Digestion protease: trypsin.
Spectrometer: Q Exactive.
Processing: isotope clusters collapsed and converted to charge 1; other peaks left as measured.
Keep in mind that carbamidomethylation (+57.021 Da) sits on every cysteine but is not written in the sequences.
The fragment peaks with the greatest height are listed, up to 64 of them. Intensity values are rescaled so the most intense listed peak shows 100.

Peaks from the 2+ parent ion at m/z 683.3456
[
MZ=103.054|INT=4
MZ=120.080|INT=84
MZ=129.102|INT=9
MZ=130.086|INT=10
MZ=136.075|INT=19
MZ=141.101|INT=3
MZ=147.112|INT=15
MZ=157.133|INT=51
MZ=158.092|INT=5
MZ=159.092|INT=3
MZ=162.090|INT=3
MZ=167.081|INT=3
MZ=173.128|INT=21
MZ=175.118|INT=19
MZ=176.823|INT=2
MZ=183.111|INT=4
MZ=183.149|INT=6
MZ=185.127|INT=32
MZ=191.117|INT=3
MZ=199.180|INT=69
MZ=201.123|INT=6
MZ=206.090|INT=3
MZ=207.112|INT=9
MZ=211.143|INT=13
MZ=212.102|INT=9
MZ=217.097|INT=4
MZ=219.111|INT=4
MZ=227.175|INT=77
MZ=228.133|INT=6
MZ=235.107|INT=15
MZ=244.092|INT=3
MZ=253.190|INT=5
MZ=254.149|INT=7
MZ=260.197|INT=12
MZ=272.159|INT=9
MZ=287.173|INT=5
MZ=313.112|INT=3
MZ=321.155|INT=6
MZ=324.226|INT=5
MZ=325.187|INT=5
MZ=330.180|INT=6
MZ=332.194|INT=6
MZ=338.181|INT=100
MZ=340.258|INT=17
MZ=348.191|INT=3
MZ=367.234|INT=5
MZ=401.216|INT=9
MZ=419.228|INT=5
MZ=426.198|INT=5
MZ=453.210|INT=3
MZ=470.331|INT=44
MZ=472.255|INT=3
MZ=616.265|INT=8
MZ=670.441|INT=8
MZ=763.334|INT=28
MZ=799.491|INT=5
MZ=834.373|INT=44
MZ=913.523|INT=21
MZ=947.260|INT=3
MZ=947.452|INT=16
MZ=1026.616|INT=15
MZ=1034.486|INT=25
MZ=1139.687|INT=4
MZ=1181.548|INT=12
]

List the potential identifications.
ALFSLAFYDYR
Chance of being right: 0.99

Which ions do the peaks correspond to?
- 120.080: imm F
- 136.075: imm Y
- 157.133: a2
- 158.092: y1-NH3
- 173.128: int SL-CO
- 175.118: y1
- 183.111: int SL-H2O
- 185.127: b2
- 191.117: int AF-CO
- 201.123: int SL
- 207.112: int FS-CO
- 217.097: int FS-H2O
- 219.111: int AF
- 235.107: int FS
- 254.149: int SLA-H2O
- 272.159: int SLA
- 321.155: y2-NH3
- 330.180: int LFS-H2O
- 332.194: b3
- 338.181: y2
- 348.191: int LFS
- 401.216: b4-H2O
- 419.228: b4
- 453.210: y3
- 616.265: y4
- 763.334: y5
- 834.373: y6
- 947.452: y7
- 1034.486: y8
- 1181.548: y9